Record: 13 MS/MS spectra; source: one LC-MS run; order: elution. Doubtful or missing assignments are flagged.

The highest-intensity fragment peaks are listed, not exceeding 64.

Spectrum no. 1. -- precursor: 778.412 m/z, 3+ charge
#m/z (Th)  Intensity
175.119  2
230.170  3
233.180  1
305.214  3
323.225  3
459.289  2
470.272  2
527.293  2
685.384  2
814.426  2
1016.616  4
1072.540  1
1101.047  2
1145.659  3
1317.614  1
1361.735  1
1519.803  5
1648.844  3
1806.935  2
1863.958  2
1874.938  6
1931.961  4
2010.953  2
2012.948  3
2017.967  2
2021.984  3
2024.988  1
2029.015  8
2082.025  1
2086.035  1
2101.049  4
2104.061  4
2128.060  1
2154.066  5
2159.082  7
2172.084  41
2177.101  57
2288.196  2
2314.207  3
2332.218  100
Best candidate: [+304.2071]-PGPEEGTSEEGK[+304.2071]GPPTR
Estimated probability: 99%
Calculated mass: 2332.2156 Da
Explained peaks: y1 at 175.119, whole tag at 305.214, b2 at 459.289, y4 at 470.272, y5 at 527.293, b4 at 685.384, b5 at 814.426, y7 at 1016.616, y8 at 1145.659, b10 at 1317.614, y10 at 1361.735, y12 at 1519.803, y13 at 1648.844, b12 at 1806.935, b13 at 1863.958, y15 at 1874.938, y16 at 1931.961

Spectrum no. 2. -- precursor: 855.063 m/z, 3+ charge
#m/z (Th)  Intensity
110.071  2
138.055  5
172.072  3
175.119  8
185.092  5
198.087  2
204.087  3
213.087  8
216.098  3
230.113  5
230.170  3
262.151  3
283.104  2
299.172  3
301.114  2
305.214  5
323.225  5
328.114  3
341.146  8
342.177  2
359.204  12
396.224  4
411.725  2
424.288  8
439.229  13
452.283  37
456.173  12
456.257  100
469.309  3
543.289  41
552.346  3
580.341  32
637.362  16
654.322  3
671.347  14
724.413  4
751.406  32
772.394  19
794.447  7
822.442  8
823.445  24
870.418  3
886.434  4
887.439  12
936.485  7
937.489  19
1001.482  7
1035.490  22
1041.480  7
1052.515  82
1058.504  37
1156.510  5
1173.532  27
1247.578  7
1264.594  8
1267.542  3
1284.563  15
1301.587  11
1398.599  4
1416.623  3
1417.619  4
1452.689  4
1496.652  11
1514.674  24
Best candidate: [+304.2071]-FQGNAN[+0.9840]DPDQNGNNTQSPPSR
Estimated probability: 25%
Other candidates: [+304.2071]-FQGNANDPDQNGN[+0.9840]NTQSPPSR 20%; [+304.2071]-FQGNANDPDQN[+0.9840]GNNTQSPPSR 20%; [+304.2071]-FQGNANDPDQNGNN[+0.9840]TQSPPSR 10%; something else 25%
The site of the modification is ambiguous.
Explained peaks (top candidate): GN internal at 172.072, y1 at 175.119, SP internal at 185.092, NT-H2O internal at 198.087, DP internal at 213.087, NT internal at 216.098, TQ internal at 230.113, y2 at 262.151, NAN[+0.9840] internal at 301.114, whole tag at 305.214, N[+0.9840]DP internal at 328.114, PDQ internal at 341.146, y3-NH3 at 342.177, y3 at 359.204, a1 at 424.288, y4-NH3 at 439.229, b1 at 452.283, DPDQ internal at 456.173, y4 at 456.257, y5 at 543.289, a2 at 552.346, b2 at 580.341, b3 at 637.362, y6-NH3 at 654.322, y6 at 671.347, b4 at 751.406, y7 at 772.394, a5 at 794.447, b5 at 822.442, y8 at 886.434

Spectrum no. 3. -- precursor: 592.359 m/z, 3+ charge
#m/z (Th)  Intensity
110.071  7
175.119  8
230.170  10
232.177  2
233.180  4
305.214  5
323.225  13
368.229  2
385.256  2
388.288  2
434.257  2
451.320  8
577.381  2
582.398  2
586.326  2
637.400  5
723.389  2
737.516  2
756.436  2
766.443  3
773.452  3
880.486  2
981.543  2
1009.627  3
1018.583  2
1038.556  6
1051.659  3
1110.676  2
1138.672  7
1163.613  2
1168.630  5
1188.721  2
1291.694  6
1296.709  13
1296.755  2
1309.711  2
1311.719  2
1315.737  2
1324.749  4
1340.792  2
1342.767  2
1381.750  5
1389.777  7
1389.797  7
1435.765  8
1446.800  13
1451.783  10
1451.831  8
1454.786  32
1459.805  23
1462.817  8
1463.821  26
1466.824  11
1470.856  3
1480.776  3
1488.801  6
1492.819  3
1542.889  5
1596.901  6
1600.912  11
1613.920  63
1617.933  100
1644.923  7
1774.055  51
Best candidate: [+304.2071]-K[+304.2071]GTNEWK[+304.2071]
Estimated probability: 90%
Calculated mass: 1774.0559 Da | Cleavage: one end was not made by the enzyme
Explained peaks: whole tag at 305.214, y1 at 451.320, y2 at 637.400, b1 at 737.516, y3 at 766.443, y4 at 880.486, b4 at 1009.627, y6 at 1038.556, a5 at 1110.676, b5 at 1138.672, a6 at 1296.755, b6 at 1324.749

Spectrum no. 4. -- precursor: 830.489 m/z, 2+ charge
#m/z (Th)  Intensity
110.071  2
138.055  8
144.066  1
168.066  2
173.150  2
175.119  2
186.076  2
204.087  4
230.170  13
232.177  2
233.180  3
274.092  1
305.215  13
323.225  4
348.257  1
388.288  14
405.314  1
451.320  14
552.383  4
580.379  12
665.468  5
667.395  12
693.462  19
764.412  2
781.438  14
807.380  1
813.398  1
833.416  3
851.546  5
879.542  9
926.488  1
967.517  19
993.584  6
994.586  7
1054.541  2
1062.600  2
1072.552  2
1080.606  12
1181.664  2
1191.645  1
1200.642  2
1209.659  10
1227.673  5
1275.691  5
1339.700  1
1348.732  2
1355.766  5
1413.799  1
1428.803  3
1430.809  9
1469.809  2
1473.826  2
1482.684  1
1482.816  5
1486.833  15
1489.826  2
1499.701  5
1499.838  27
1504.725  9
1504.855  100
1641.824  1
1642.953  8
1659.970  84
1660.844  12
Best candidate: K[+304.2071]FIWNSEK[+304.2071]
Estimated probability: 75%
Other candidates: [+304.2071]-KFIWNSEK[+304.2071] 20%
The site of the modification is ambiguous.
Protein's organism: Rattus norvegicus
Explained peaks (top candidate): whole tag at 305.215, a1 at 405.314, y1 at 451.320, a2 at 552.383, b2 at 580.379, a3 at 665.468, y3 at 667.395, b3 at 693.462, y4-NH3 at 764.412, y4 at 781.438, a4 at 851.546, b4 at 879.542, y5 at 967.517, b5 at 993.584, b5 M+1 at 994.586, b6-H2O at 1062.600, b6 at 1080.606, a7 at 1181.664, b7-H2O at 1191.645, b7 at 1209.659, y7 at 1227.673, precursor at 1659.970

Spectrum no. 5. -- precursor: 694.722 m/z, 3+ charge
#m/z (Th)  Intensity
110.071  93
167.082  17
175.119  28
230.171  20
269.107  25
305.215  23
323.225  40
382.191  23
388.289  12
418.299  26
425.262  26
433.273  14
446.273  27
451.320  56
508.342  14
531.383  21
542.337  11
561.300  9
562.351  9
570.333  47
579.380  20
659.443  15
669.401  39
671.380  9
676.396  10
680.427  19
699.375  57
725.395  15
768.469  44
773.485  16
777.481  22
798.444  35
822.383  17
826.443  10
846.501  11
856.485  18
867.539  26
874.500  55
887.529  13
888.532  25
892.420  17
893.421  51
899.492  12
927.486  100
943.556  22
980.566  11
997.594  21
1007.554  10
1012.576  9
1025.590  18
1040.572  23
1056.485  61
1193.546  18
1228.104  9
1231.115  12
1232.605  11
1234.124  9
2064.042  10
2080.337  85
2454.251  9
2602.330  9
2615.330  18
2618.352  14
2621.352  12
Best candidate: [+304.2071]-HQVVVISGMTGC[+57.0215]GK[+304.2071] isolated at M+1
Estimated probability: 75%
Other candidates: [+304.2071]-QHVVVISGMTGC[+57.0215]GK[+304.2071] isolated at M+1 25%
The peaks leave doubt about the order of one residue pair.
Explained peaks (top candidate): imm(H) at 110.071, whole tag at 305.215, y1 at 451.320, y2 at 508.342, a2 at 542.337, b2 at 570.333, b3 at 669.401, y4 at 725.395, b4 at 768.469, y5 at 826.443, b5 at 867.539

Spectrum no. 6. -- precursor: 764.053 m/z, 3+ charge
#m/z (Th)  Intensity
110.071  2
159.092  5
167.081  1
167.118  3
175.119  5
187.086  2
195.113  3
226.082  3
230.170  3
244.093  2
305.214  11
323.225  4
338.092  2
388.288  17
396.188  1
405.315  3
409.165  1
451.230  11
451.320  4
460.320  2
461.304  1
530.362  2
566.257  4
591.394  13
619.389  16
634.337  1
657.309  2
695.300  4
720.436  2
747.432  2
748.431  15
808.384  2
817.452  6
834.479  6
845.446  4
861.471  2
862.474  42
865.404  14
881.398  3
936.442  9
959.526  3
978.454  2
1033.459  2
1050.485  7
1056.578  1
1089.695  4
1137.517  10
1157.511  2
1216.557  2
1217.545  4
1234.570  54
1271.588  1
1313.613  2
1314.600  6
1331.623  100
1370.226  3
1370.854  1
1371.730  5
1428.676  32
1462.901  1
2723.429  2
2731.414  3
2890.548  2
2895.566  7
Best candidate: [+304.2071]-KWENPPPSNAGLEDFER
Estimated probability: 60%
Other candidates: K[+304.2071]WENPPPSNAGLEDFER 40%
The site of the modification is ambiguous.
Protein's organism: Rattus norvegicus
Explained peaks (top candidate): imm(W) at 159.092, PP-CO internal at 167.118, y1 at 175.119, PP internal at 195.113, EN-H2O internal at 226.082, EN internal at 244.093, whole tag at 305.214, PPSN internal at 396.188, a1 at 405.315, y3 at 451.230, y4 at 566.257, a2 at 591.394, b2 at 619.389, y12-H2O++ at 657.309, y5 at 695.300, a3 at 720.436, b3 at 748.431, y6 at 808.384, a4 at 834.479, b4-NH3 at 845.446, b4 at 862.474, y7 at 865.404, y8 at 936.442, b5 at 959.526, y9-NH3 at 1033.459, y9 at 1050.485, b6 at 1056.578, y10 at 1137.517, y11-H2O at 1216.557, y11-NH3 at 1217.545, y11 at 1234.570, y12-H2O at 1313.613, y12-NH3 at 1314.600, y12 at 1331.623, y13 at 1428.676

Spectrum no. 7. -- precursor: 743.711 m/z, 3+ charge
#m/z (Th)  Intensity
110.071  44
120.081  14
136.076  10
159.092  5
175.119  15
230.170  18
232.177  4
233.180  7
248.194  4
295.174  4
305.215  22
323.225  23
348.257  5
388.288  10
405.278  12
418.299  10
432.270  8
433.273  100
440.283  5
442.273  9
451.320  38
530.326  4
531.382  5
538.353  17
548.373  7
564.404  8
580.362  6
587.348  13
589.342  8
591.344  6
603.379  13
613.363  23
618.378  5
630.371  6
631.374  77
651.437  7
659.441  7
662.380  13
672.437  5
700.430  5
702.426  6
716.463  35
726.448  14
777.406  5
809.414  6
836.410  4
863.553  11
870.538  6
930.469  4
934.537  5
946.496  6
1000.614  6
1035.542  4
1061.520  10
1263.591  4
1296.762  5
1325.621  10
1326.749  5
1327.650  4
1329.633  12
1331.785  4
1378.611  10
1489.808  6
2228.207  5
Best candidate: [+304.2071]-HFLEDN[+0.9840]SDDAELSK[+304.2071]
Estimated probability: 99%
Calculated mass: 2228.1094 Da | Protein's organism: Rattus norvegicus
Explained peaks: imm(H) at 110.071, imm(F) at 120.081, b2++ at 295.174, whole tag at 305.215, b1 at 442.273, y1 at 451.320, y2 at 538.353, b2 at 589.342, y3 at 651.437, b3 at 702.426, b5 at 946.496, b6 at 1061.520, b8 at 1263.591, b9 at 1378.611

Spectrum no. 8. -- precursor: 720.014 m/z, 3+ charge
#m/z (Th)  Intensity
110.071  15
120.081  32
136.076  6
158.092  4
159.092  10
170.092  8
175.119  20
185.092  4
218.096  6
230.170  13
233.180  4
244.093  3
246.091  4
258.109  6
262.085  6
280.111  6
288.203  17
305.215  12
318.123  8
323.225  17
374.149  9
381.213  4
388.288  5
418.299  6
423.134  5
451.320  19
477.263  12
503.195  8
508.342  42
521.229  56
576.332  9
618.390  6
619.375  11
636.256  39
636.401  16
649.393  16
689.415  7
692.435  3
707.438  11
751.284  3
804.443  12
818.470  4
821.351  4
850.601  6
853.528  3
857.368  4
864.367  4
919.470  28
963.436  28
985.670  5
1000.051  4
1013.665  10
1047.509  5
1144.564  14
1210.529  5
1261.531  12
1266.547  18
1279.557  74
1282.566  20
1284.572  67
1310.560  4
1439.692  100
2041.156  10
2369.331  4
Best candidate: NMQEPSLTC[+57.0215]FDQAQGK[+304.2071]
Estimated probability: 90%
Calculated mass: 2157.0155 Da | Protein's organism: Rattus norvegicus
Explained peaks: imm(F) at 120.081, a2 at 218.096, b2 at 246.091, whole tag at 305.215, b3 at 374.149, y1 at 451.320, b4 at 503.195, y2 at 508.342, y3-H2O at 618.390, y3-NH3 at 619.375, y3 at 636.401, y4 at 707.438, y5-NH3 at 818.470

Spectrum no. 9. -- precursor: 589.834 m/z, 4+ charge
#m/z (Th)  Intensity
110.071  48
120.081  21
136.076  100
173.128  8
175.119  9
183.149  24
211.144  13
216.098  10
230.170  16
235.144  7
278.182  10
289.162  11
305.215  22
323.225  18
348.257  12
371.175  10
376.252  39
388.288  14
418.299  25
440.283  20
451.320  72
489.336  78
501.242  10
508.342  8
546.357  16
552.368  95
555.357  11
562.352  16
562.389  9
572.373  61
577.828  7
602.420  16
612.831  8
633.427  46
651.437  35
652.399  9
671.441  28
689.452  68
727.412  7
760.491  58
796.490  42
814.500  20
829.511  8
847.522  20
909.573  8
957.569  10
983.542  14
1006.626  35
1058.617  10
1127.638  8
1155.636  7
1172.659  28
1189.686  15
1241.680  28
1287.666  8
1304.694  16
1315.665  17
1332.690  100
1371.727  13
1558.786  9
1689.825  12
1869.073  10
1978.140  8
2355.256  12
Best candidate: [+304.2071]-AITVASQT[-18.0106]NC[+57.0215]PLYVTK[+304.2071]
Estimated probability: 65%
Other candidates: something else 35%
Explained peaks: imm(Y) at 136.076, PL-CO internal at 183.149, PL internal at 211.144, SQ internal at 216.098, whole tag at 305.215, a1 at 348.257, C[+57.0215]PL internal at 371.175, b1 at 376.252, y1 at 451.320, b2 at 489.336, y2 at 552.368, a3 at 562.389, b3-H2O at 572.373, y3-H2O at 633.427, y3 at 651.437, b4-H2O at 671.441, b4 at 689.452, b5 at 760.491, y4-H2O at 796.490, y4 at 814.500, b6-H2O at 829.511, b6 at 847.522, y5-H2O at 909.573, b7-H2O at 957.569, y6-H2O at 1006.626, b8 at 1058.617, b9-NH3 at 1155.636, b9 at 1172.659, a10 at 1304.694, b10-NH3 at 1315.665, b10 at 1332.690

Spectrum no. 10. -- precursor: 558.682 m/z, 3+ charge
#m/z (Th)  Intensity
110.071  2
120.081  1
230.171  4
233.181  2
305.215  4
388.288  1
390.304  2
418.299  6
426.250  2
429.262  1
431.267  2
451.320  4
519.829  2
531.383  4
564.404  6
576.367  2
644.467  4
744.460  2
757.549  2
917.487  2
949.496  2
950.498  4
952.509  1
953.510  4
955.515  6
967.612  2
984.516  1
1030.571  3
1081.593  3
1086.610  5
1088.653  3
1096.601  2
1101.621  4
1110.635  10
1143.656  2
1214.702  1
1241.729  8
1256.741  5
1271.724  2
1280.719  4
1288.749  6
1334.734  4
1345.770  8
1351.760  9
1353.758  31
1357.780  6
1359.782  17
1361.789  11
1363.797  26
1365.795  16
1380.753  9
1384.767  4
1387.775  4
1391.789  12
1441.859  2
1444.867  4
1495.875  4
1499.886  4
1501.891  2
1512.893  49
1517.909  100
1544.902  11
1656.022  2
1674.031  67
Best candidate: [+304.2071]-ILLISEDLK[+304.2071], carrying a sodium ion in place of a proton (+21.982 Da) at an undetermined site
Estimated probability: 40%
Other candidates: something else 60%
Explained peaks: whole tag at 305.215, a1 at 390.304, b1 at 418.299, y1 at 451.320, b2 at 531.383, y2 at 564.404, b3 at 644.467, b4 at 757.549, y5 at 917.487, y6 at 1030.571, b7 at 1110.635, y7 at 1143.656, y8 at 1256.741, precursor at 1674.031

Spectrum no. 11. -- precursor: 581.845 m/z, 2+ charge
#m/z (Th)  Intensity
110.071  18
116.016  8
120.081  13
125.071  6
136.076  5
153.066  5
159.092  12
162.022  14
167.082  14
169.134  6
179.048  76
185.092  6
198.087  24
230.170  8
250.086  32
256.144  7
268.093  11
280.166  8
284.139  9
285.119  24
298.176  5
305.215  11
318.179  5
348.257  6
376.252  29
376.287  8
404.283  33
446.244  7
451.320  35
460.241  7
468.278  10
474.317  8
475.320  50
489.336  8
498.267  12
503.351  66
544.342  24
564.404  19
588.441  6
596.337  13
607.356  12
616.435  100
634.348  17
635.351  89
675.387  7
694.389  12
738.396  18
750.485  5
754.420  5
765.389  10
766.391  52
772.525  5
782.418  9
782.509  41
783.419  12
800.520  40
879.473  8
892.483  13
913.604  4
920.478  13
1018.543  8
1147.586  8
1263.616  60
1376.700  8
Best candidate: [+304.2071]-VVLPSLAC[+57.0215]
Estimated probability: 99%
Calculated mass: 1161.6752 Da | Protein's organism: Rattus norvegicus | Cleavage: one end was not made by the enzyme
Explained peaks: y1 at 179.048, y2 at 250.086, LPS-H2O internal at 280.166, LPS internal at 298.176, whole tag at 305.215, a1 at 376.287, b1 at 404.283, b2 at 503.351, a3 at 588.441, b3 at 616.435, a5 at 772.525, b5-H2O at 782.509, b5 at 800.520, b6 at 913.604

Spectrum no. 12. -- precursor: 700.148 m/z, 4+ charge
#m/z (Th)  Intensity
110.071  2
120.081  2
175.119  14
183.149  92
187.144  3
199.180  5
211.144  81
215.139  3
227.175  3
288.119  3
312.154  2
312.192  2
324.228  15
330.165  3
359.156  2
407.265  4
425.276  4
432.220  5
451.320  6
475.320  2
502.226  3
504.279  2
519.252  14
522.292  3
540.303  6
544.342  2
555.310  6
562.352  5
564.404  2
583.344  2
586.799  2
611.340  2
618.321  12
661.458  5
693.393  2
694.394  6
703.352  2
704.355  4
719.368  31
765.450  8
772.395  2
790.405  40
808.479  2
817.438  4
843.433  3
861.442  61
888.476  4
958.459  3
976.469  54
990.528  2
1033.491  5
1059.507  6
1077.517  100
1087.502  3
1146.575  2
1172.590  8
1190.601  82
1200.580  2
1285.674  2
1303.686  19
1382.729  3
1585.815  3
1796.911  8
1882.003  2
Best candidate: [+304.2071]-YSPLITINENNPNLINPIK[+304.2071] and a sodium ion in place of a proton (+21.982 Da), position not fixed by the fragments
Estimated probability: 40%
Other candidates: something else 60%
Explained peaks: y1 at 451.320, b2 at 555.310, y2 at 564.404, y3 at 661.458, b4 at 765.450, b11 at 1585.815, b13 at 1796.911

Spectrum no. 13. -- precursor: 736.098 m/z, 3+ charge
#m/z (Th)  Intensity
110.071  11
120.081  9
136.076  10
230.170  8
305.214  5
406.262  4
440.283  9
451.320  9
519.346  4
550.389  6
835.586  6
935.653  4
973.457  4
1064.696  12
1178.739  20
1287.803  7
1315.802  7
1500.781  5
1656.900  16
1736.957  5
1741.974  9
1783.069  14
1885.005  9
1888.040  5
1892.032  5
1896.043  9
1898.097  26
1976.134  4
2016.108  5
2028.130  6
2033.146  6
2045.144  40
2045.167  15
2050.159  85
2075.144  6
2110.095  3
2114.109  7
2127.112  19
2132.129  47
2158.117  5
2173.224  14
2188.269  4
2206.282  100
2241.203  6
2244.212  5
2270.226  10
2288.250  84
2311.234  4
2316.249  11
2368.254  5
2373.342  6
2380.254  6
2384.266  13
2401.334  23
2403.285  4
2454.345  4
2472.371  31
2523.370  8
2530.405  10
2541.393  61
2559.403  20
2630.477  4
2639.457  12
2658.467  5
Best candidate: unidentified

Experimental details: Organism of origin: Rattus norvegicus. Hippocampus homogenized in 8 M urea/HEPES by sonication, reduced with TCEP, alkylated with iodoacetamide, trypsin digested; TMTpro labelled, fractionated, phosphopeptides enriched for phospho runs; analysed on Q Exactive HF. Experimental condition: material: hippocampus; time: young adult (8 weeks old at start); tmt mix: ethanol gavage and water gavage rats; fraction: 13. Peptides were generated by digestion with trypsin. Instrument used: Q Exactive HF.